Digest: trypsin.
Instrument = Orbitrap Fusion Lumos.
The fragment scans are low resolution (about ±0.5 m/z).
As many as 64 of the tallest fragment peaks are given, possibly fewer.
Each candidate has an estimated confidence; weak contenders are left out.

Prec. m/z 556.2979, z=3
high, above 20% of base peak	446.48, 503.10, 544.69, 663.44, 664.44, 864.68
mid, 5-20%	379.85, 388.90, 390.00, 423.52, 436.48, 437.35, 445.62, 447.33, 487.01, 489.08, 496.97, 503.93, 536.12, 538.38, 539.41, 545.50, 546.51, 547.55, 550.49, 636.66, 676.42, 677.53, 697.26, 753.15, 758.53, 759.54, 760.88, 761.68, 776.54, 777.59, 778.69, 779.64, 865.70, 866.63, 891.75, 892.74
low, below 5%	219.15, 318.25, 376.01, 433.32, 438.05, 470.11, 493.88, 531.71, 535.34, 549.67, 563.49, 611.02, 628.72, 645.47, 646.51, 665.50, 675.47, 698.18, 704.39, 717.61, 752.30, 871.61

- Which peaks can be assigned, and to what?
  y3 +GNK 318.25, y6 +TDE 663.44, y7 +L 776.54, y7++ 388.90, y8++ +L 445.62, b3 +YRL 433.32, b5 +PF 677.53, b6 +T 778.69, b7 +L 891.75, b7++ 446.48, b8++ +L 503.10, b10++ +TD 611.02, b13++ +EGN 760.88, y6-H2O 645.47, y8-H2O++ 436.48, b9-H2O++ 544.69, y6 iso1 664.44, y7 iso1 777.59, b6 iso1 779.64, b7 iso1 892.74

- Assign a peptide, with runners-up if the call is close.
  YRLPFTLLTDEGNK - 0.99

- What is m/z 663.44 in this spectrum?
  The signal at m/z 663.44 corresponds to y6, namely the last 6 residues (TDEGNK), charge 1+.

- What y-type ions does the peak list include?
  y3, y6, y7 and y8.